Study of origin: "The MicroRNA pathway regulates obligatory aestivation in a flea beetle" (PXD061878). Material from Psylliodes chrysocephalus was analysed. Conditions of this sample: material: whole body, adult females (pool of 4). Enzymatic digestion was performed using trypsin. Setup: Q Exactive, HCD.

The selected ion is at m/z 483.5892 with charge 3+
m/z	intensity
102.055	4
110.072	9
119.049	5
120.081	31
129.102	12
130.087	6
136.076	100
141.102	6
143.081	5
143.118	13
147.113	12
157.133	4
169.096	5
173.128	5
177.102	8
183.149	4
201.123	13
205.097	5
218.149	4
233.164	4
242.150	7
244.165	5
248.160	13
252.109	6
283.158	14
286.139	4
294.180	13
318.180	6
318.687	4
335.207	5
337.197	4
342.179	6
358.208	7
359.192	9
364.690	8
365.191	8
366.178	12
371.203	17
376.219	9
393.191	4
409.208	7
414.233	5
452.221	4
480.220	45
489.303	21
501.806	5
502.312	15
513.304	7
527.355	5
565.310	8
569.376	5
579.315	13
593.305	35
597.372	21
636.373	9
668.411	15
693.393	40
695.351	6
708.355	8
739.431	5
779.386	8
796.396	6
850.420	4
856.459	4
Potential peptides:
1. DIHNIYGFLQTK 0.99
Modifications: none
Formula: C67H101N17O19
Theoretical neutral mass: 1447.7460 Da
Error: -0.1 ppm
Explained intensity: 62%
Backbone bonds with an ion: 9 of 11
Source protein: Glucosidase II subunit alpha (PSYICH_LOCUS11593, A0A9P0GJ09)
Residues: 434-445
Observed mass: 1447.746 Da
Residues whose order the peaks leave open: D1-H3
Ions assigned:
- y1, 147.113
- y2, 248.160
- y3, 376.219
- y4, 489.303
- y5, 636.373
- y5 2+, 318.687
- y6, 693.393
- y7, 856.459
- b3, 366.178
- b4, 480.220
- b5, 593.305
- y1-H2O, 129.102
- y1-NH3, 130.087
- y3-H2O, 358.208
- y3-NH3, 359.192
- a2, 201.123
- a5, 565.310
- internal-GF-CO, 177.102
- internal-GF, 205.097
- internal-LQ, 242.150
- internal-HN, 252.109
- internal-GFL, 318.180
- internal-IHN, 365.191
- Imm-H, 110.072
- Imm-F, 120.081
- Imm-Y, 136.076